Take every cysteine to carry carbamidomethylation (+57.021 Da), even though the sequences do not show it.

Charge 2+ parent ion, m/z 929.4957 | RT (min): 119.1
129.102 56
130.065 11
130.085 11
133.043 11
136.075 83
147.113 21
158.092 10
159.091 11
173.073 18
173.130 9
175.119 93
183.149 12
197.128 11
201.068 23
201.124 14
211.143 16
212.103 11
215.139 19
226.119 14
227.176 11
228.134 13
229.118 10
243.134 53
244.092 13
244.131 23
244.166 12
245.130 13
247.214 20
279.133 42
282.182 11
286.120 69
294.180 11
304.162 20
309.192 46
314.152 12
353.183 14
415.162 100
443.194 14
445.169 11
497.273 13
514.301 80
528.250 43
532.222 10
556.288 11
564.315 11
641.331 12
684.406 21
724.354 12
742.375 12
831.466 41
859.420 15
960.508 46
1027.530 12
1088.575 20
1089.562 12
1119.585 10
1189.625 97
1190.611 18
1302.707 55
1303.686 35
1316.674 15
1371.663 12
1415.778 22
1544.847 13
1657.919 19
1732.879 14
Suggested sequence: no peptide assigned
Precursor neutral mass: 1856.977 Da

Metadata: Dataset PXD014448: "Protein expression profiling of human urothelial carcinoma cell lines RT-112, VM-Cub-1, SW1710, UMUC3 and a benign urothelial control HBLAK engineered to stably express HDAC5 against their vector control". Organism of origin: Homo sapiens. Sample details: strain: VM-CUB-1; material: cultured cells; genotype: HDAC5 overexpression (lentiviral); health: urothelial carcinoma; medium: DMEM GlutaMAX with 10% fetal calf serum. Proteins were subjected to digestion with trypsin. Acquired on Q Exactive with HCD.